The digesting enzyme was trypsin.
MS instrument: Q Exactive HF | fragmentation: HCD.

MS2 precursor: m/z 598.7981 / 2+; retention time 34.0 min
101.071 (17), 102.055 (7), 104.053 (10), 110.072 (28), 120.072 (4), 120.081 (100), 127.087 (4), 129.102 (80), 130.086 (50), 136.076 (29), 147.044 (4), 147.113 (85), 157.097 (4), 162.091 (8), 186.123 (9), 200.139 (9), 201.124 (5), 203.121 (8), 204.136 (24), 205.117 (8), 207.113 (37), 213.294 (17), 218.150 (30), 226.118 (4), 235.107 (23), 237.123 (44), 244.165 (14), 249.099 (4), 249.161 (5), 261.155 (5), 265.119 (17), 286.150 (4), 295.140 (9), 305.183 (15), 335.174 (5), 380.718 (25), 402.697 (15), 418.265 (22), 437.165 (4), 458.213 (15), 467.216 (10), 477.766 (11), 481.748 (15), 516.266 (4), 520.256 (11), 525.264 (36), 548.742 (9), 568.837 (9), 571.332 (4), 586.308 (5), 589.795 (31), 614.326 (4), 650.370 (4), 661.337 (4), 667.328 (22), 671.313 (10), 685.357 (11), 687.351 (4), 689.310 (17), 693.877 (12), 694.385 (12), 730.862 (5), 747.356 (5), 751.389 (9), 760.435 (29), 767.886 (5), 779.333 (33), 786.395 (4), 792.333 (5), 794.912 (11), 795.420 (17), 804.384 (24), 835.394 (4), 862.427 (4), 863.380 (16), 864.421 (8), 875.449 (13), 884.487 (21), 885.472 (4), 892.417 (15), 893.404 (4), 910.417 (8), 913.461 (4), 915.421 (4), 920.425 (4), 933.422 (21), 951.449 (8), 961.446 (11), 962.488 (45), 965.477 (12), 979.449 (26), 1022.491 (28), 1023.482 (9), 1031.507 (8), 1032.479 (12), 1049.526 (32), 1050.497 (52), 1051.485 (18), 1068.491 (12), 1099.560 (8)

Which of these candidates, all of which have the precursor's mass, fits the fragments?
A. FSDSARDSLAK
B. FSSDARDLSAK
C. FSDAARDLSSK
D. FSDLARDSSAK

B. Matched b and y fragment ions: 14 for A, 17 for B, 7 for C and 11 for D.

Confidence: confident, 99%
Labelled peaks: {"147.113": "y1", "218.150": "y2", "305.183": "y3", "418.265": "y4", "760.435": "y7", "380.718": "y7++", "875.449": "y8", "962.488": "y9", "481.748": "y9++", "1049.526": "y10", "525.264": "y10++", "235.107": "b2", "437.165": "b4", "779.333": "b7", "892.417": "b8", "979.449": "b9", "1050.497": "b10", "129.102": "y1-H2O", "130.086": "y1-NH3", "200.139": "y2-H2O", "201.124": "y2-NH3", "516.266": "y5-NH3", "1031.507": "y10-H2O", "961.446": "b9-H2O", "1032.479": "b10-H2O", "207.113": "a2", "864.421": "a8", "951.449": "a9", "1022.491": "a10", "589.795": "p-H2O++", "120.081": "immonium F"}